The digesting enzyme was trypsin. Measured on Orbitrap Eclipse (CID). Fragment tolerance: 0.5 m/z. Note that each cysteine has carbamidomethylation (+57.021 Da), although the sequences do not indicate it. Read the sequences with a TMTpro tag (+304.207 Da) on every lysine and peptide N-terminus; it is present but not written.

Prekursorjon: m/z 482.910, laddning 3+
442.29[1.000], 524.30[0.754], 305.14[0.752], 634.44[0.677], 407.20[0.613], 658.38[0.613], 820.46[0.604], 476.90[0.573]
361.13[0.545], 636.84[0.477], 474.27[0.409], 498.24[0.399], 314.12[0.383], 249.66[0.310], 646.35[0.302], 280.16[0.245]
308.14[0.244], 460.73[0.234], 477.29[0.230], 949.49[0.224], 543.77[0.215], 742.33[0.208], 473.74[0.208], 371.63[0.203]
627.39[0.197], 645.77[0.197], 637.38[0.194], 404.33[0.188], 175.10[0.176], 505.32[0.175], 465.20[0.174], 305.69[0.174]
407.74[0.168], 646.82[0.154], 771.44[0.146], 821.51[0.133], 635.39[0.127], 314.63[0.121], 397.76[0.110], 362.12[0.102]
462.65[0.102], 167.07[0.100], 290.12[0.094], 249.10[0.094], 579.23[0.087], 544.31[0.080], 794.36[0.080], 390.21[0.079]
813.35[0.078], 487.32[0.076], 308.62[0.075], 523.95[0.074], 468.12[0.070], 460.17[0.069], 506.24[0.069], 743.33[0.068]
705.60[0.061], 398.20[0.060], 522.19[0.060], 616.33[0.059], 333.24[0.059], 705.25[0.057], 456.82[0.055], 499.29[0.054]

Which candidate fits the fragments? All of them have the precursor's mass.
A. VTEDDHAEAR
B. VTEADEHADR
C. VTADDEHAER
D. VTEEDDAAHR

Final answer: B, VTEADEHADR. The b and y ion matches total 8 for A, 21 for B, 5 for C and 8 for D.

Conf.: very strong, 99%
Ion assignments: y1+ 175.10, y4++ 249.66, y2+ 290.12, y5++ 314.12, y3+ 361.13, y3+ 13C 362.12, y6++ 371.63, y7-H2O++ 398.20, b1+ 404.33, y7++ 407.20, prec-H2O+++ 476.90, b2-H2O+ 487.32, y4+ 498.24, y4+ 13C 499.29, b2+ 505.32, b2+ 13C 506.24, y9++ 522.19, b7++ 543.77, b8++ 579.23, b3-H2O+ 616.33, y5+ 627.39, b3+ 634.44, b3+ 13C 635.39, b9++ 636.84, b4+ 705.60, y6+ 742.33, y6+ 13C 743.33, y7+ 813.35, b5+ 820.46, b5+ 13C 821.51, b6+ 949.49